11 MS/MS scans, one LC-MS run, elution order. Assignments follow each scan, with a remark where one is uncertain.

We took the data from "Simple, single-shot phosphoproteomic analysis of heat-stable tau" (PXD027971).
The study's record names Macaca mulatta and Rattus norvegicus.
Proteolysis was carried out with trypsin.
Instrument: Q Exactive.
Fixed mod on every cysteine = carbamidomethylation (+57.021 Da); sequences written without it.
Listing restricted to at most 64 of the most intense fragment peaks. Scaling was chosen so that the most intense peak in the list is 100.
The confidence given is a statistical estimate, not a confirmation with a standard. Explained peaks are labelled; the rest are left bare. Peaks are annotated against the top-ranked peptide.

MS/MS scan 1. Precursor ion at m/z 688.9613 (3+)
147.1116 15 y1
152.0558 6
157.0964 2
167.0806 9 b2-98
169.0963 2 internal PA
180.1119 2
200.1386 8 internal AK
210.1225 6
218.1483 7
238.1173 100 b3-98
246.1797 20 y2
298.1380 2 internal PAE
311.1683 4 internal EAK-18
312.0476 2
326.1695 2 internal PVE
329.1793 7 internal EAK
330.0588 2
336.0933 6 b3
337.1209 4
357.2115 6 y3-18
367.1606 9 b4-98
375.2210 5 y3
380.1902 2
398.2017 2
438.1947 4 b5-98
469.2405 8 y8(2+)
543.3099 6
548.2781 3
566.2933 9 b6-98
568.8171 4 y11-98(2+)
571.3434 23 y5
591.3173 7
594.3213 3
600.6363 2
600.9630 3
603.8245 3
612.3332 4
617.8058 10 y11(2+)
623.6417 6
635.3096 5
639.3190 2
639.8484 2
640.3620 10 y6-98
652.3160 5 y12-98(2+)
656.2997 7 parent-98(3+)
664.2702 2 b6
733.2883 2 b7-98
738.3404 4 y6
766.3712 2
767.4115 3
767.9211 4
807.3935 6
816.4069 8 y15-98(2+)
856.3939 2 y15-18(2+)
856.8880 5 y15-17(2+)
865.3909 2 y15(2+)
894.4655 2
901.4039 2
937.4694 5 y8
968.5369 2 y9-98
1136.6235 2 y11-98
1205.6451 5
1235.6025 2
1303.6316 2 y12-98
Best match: S(ph)PAEAKS(ph)PAEAKS(ph)PVEVK
Probability: 0.95
Other candidates: none found
Precursor error: +0.1 ppm; Share of listed intensity explained: 74%; Species: Rattus norvegicus; Measured neutral mass: 2063.862 Da

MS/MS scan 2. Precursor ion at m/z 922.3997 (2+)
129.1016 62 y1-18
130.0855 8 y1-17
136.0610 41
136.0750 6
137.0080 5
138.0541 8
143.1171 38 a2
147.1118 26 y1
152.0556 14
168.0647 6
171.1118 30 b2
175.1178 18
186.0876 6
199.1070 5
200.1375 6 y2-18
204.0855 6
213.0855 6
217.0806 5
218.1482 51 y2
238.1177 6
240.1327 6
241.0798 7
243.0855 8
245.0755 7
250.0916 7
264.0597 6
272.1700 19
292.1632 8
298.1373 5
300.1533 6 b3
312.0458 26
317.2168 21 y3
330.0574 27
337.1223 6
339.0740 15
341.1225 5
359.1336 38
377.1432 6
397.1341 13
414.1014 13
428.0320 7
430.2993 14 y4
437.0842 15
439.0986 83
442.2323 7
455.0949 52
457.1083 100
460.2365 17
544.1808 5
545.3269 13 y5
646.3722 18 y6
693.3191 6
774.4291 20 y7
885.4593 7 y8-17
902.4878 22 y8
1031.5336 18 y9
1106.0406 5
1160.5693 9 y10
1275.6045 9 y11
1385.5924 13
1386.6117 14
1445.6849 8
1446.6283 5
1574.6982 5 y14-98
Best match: AVES(ph)TDEEQQTDLVAK isolated at M+1
Probability: 0.70
Other candidates: AVEST(ph)DEEQQTDLVAK isolated at M+1 (confidence 0.30)
Species: Rattus norvegicus; Measured neutral mass: 1842.785 Da (M+1 peak)

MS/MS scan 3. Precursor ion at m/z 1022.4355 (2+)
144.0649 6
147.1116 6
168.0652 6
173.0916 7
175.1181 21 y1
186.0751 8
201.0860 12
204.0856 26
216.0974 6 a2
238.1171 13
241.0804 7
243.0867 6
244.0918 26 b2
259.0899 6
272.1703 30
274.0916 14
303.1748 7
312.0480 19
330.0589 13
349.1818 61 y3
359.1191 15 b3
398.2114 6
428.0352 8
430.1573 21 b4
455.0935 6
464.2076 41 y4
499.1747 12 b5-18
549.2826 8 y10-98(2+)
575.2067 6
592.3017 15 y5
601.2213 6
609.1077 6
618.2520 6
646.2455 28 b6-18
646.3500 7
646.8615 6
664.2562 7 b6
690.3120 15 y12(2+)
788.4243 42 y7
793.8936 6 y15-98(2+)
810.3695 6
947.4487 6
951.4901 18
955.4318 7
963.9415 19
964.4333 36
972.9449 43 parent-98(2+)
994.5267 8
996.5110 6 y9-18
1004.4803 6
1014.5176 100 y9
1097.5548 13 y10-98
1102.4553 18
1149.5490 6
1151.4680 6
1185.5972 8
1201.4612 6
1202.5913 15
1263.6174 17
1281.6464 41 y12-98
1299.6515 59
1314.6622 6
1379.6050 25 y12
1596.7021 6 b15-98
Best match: NEDASFPST(ph)PEPVKDSSR isolated at M+1
Probability: 0.98
Other candidates: none found
Share of listed intensity explained: 53%; Species: Rattus norvegicus; Measured neutral mass: 2042.856 Da (M+1 peak)

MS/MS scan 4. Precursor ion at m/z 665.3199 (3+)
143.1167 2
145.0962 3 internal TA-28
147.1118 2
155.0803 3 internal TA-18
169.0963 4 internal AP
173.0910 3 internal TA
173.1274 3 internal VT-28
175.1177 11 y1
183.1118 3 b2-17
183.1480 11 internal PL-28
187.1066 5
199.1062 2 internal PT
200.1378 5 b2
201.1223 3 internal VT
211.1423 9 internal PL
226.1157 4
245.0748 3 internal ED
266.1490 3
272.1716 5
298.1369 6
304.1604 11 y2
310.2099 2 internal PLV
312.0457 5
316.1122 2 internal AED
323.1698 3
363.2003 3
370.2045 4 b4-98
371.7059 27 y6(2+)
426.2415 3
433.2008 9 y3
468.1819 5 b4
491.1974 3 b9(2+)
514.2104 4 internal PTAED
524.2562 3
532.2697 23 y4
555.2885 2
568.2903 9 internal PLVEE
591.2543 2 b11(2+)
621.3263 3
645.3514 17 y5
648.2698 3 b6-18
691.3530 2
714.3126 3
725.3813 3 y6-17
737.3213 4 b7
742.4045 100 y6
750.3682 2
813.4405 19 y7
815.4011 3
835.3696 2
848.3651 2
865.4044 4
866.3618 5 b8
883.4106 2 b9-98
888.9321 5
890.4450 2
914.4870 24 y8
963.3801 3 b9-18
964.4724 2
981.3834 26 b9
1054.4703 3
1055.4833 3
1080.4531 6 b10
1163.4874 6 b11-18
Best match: AKST(ph)PTAEDVTAPLVEER
Probability: 0.60
Other candidates: AKS(ph)TPTAEDVTAPLVEER (confidence 0.40)
Species: Rattus norvegicus; Measured neutral mass: 1992.938 Da

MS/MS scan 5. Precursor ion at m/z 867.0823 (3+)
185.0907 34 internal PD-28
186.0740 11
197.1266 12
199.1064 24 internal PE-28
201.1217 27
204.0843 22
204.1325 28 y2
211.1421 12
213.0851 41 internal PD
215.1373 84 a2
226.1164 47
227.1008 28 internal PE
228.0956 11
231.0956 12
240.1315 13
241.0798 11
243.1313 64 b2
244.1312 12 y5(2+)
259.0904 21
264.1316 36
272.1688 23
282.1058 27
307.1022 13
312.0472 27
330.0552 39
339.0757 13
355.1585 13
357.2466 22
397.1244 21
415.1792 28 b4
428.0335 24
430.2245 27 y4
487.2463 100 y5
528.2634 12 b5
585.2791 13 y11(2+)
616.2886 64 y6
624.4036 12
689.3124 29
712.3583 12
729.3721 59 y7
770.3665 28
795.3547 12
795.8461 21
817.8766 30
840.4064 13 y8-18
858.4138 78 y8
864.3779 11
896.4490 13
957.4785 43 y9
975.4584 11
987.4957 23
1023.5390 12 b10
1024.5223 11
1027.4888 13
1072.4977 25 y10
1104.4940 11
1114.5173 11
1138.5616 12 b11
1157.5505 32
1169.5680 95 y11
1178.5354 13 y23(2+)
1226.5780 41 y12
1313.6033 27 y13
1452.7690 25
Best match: LEGDLKGPNVDM(ox)SGPDVEIEGPEGK isolated at M+1
Probability: 0.99
Other candidates: none found
Share of listed intensity explained: 56%; Species: Rattus norvegicus; Measured neutral mass: 2598.225 Da (M+1 peak)

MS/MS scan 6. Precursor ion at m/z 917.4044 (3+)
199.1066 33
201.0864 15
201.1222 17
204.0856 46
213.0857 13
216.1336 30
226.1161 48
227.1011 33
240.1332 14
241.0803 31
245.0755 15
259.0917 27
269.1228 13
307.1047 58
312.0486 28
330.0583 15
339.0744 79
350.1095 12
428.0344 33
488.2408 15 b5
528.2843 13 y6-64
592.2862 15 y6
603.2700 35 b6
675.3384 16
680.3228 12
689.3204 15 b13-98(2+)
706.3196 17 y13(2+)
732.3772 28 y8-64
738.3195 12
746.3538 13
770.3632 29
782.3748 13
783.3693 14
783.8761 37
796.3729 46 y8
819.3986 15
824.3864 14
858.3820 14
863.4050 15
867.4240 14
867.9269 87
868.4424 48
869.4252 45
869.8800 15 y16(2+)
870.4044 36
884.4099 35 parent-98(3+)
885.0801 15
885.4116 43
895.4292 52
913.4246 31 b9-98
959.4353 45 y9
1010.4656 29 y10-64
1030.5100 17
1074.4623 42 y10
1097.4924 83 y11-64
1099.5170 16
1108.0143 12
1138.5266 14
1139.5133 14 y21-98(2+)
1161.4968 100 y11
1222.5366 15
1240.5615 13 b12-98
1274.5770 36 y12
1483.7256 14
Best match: ASSKNDLQS(ph)PTEHISDYGFGGVM(ox)GR isolated at M+1
Probability: 0.90
Other candidates: none found
Share of listed intensity explained: 35%; Measured neutral mass: 2749.191 Da (M+1 peak)

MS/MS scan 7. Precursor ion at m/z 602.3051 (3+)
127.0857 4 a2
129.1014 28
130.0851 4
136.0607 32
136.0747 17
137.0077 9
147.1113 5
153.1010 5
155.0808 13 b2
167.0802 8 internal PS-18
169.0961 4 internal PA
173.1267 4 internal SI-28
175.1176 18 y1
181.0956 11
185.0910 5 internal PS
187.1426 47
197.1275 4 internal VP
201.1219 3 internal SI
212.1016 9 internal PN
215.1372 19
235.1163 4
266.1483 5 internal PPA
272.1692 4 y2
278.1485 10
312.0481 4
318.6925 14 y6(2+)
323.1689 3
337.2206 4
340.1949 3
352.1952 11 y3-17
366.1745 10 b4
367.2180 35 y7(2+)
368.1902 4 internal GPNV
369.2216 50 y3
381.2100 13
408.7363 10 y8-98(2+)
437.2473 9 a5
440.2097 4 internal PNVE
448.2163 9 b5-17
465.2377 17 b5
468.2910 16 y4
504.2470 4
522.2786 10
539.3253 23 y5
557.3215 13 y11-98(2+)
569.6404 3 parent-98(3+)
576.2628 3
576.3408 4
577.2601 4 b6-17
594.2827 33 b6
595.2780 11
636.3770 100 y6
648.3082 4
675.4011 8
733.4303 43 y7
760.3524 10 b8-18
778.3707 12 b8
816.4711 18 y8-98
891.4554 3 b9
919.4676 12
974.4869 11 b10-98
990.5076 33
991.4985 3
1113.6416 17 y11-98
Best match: PGPNVEPSIT(ph)PPAVPPR
Probability: 0.99
Other candidates: none found
Precursor error: +0.8 ppm; Share of listed intensity explained: 64%; Measured neutral mass: 1803.893 Da

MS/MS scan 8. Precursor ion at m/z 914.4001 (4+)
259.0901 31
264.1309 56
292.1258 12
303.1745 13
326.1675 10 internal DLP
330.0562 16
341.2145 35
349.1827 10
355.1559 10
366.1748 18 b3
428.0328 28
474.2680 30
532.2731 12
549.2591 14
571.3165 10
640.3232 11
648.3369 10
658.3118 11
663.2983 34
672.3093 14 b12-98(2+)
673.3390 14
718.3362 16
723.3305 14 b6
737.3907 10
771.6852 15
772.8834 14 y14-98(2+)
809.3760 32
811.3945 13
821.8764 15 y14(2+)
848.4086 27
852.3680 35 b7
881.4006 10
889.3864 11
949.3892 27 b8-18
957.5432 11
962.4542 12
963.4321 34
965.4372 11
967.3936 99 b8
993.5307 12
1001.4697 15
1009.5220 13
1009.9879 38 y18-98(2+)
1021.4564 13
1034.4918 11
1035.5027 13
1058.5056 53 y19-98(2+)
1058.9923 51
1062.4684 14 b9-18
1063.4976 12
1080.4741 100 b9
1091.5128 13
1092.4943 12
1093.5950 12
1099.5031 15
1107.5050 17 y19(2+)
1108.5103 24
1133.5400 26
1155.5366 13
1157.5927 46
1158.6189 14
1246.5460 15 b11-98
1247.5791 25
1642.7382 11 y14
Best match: EVHDELEDLPS(ph)PPPPLS(ph)PPPTTS(ph)PHKQTEDK
Probability: 0.55
Other candidates: EVHDELEDLPS(ph)PPPPLS(ph)PPPTTSPHKQT(ph)EDK (confidence 0.15); EVHDELEDLPS(ph)PPPPLS(ph)PPPTT(ph)SPHKQTEDK (confidence 0.10); EVHDELEDLPS(ph)PPPPLS(ph)PPPT(ph)TSPHKQTEDK (confidence 0.10)
Measured neutral mass: 3653.571 Da

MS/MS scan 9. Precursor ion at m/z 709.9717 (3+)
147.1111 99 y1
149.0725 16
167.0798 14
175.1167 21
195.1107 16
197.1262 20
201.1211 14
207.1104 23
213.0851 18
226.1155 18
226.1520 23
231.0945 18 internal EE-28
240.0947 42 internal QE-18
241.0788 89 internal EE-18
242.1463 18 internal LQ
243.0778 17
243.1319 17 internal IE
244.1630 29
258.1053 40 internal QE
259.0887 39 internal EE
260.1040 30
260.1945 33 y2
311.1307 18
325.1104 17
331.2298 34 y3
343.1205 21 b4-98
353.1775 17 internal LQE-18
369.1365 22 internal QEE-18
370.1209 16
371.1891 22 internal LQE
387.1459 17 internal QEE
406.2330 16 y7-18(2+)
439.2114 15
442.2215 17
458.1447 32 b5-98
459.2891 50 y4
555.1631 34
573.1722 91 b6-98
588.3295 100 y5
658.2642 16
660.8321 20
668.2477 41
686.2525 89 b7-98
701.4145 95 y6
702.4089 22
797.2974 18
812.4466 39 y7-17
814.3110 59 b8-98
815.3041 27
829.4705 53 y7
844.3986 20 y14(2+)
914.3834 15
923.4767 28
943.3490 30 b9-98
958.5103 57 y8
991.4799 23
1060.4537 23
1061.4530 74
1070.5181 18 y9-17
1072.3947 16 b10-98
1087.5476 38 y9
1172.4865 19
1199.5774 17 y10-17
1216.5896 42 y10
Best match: GS(ph)SEDDLQEEEQIEQAIK
Probability: 0.55
Other candidates: GSS(ph)EDDLQEEEQLEQAIK (confidence 0.20); GS(ph)SEDDLQEEEQLEQAIK (confidence 0.20)
Measured neutral mass: 2126.893 Da

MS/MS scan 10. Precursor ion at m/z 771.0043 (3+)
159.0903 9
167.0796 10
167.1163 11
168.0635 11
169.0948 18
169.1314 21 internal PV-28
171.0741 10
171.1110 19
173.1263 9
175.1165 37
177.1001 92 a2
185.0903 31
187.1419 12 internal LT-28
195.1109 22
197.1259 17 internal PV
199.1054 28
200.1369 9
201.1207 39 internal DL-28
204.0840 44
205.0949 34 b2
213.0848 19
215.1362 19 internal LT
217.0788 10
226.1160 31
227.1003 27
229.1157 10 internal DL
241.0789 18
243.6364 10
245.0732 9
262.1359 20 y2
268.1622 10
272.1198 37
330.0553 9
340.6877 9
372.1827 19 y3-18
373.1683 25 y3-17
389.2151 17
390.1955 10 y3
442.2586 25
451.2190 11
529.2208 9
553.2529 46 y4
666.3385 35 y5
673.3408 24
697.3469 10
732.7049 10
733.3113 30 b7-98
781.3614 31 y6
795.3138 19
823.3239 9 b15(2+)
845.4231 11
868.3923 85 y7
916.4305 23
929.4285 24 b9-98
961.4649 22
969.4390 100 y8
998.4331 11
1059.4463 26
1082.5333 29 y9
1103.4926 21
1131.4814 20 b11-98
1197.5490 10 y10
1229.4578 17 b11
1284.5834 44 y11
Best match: GFSDKES(ph)PVSDLTSDLYQDK
Probability: 0.90
Other candidates: GFS(ph)DKESPVSDLTSDLYQDK (confidence 0.10)
Precursor error: -1.3 ppm; Share of listed intensity explained: 53%; Species: Rattus norvegicus; Measured neutral mass: 2309.991 Da

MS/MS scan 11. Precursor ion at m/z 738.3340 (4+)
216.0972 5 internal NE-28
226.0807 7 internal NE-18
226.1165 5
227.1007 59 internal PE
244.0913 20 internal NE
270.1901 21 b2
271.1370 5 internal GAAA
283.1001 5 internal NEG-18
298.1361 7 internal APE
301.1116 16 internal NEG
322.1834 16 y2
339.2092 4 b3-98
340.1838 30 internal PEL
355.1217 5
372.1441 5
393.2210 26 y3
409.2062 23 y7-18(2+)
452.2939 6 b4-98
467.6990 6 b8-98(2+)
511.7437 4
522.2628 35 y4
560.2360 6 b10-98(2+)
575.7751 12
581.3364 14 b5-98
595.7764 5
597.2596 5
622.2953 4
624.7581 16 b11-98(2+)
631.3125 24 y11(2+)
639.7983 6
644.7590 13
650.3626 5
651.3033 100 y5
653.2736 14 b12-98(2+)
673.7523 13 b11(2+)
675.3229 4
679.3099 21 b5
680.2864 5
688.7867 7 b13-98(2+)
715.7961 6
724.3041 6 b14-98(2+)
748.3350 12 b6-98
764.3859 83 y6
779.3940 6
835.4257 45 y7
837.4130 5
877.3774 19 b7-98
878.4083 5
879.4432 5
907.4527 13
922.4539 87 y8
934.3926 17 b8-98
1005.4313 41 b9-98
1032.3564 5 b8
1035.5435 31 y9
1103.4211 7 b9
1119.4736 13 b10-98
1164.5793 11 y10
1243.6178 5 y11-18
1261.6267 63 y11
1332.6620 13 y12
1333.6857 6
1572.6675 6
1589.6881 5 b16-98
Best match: RLS(ph)LES(ph)EGANEGAAAAPELSALEEAFR isolated at M+2
Probability: 0.99
Other candidates: none found
Share of listed intensity explained: 88%; Species: Rattus norvegicus; Measured neutral mass: 2949.307 Da (M+2 peak)